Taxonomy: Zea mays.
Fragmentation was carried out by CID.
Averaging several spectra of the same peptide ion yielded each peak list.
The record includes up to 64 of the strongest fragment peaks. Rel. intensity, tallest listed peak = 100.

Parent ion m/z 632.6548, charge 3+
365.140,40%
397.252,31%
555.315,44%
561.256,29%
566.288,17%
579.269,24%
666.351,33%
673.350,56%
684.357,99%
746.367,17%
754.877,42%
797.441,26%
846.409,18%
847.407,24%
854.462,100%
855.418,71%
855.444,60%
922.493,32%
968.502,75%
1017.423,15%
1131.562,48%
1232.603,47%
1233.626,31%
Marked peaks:
SNY internal 365.140
y3+ 397.252
y5+ 555.315
y10++ 566.288
y6-H2O+ 666.351
y12++ 673.350
y6+ 684.357
y13-NH3++ 746.367
y13++ 754.877
y7+ 797.441
y15-H2O++ 846.409
y8+ 854.462
y15++ 855.418
y9+ 968.502
y10+ 1131.562
y11+ 1232.603
y11+ 13C 1233.626
Sequence: SVSNYLTYNGLEGTHIK (almost certain, 99%)
Modifications: none; Chemical formula: C84H130N22O28; Monoisotopic mass: 1894.9425 Da; Explained intensity: 81%; Order not fixed by the main ion series: S1-V2, S3-N4, G13-T14, H15-K17